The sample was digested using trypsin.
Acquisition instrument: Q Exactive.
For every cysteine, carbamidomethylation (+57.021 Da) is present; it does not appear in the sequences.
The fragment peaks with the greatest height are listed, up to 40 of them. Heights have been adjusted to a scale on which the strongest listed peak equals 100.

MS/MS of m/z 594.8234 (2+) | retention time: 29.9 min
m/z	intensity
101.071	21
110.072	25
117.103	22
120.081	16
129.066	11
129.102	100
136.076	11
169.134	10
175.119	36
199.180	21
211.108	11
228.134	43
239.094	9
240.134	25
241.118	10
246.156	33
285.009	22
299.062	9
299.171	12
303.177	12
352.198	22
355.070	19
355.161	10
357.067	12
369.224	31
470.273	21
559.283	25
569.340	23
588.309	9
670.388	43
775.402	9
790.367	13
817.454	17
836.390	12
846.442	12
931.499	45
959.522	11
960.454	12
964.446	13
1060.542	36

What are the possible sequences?
1. KENFTVTPPR, very high, 99%

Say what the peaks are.
175.12 -> y1, 369.22 -> y3, 470.27 -> y4, 569.34 -> y5, 670.39 -> y6, 817.45 -> y7, 931.50 -> y8, 1060.54 -> y9, 352.20 -> y3-NH3, 240.13 -> b2-H2O, 241.12 -> b2-NH3, 355.16 -> b3-NH3, 120.08 -> imm. F

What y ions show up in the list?
y1, y3, y4, y5, y6, y7, y8 and y9.

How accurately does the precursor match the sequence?
Referenced to the computed m/z of 594.8222, the error is +2.0 ppm.

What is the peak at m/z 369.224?
The ion at m/z 369.224 is y3, corresponding to the last 3 residues (PPR), charge 1+.

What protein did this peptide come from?
Photosystem II extrinsic protein U (psbU, Q31M07), residues 111 to 120.